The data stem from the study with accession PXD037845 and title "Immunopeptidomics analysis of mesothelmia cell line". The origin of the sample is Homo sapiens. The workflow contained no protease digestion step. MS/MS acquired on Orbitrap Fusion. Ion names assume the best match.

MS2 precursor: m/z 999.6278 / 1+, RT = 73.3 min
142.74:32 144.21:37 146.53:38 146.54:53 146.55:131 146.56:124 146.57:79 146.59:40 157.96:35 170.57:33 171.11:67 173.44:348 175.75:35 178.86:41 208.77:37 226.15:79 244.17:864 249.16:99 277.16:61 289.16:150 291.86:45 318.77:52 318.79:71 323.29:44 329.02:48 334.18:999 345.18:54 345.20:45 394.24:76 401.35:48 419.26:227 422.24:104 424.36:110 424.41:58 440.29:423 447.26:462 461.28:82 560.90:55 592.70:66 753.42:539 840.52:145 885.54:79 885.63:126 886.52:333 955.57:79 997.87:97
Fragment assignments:
ion	m/z
b2	171.11
y2-H2O	226.15
y2	244.17
int. YL-CO	249.16
int. YL	277.16
b3	334.18
a4	419.26
y4	440.29
b4	447.26
Suggested sequence: AVYLLPVPK - 0.98
PTMs: none
Molecular formula: C50H82N10O11
Calculated monoisotopic mass: 998.6165 Da
Matched intensity: 48%
Backbone bonds with an ion: 5 of 8
Order not fixed by the main ion series: A1-V2, P6-V7, P8-K9